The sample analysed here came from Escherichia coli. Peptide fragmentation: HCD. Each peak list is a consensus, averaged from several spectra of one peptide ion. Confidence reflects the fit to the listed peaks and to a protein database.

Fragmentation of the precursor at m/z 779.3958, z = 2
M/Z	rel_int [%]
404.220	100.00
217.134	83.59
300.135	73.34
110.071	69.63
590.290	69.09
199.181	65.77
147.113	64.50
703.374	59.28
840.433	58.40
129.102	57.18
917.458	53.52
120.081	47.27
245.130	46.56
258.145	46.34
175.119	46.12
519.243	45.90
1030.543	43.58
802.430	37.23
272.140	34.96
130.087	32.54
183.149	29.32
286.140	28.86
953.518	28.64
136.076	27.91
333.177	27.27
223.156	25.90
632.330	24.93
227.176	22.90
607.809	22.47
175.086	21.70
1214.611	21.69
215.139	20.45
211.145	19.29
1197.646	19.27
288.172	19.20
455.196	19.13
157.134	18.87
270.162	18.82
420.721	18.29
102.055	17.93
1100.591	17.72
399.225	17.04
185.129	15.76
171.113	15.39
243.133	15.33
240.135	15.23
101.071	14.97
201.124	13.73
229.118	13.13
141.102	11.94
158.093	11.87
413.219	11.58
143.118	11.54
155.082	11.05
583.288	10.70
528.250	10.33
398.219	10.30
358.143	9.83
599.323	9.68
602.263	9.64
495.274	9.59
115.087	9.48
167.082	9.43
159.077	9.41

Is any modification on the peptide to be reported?
Yep: carbamidomethylation on C1.

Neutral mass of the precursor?
First m/z − 1.00728, then × 2: 1556.777 Da.

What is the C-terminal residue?
Arginine, i.e. R.

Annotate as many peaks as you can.
175.119,y1 +R
590.290,y6
703.374,y7 +I
840.433,y8 +H
420.721,y8^2
953.518,y9 +L
1100.591,y10 +F
1197.646,y11 +P
599.323,y11^2
158.093,y1-NH3
398.219,internal FLH
495.274,internal PFLH
110.071,immonium H
120.081,immonium F

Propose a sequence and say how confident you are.
C[+57.0215]SLPFLHIADATGR
Certainty: very strong

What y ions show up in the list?
y1, y6, y7, y8, y9, y10 and y11.

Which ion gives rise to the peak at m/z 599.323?
At m/z 599.323 the ion is y11^2, which denotes the last 11 residues (PFLHIADATGR), charge 2+.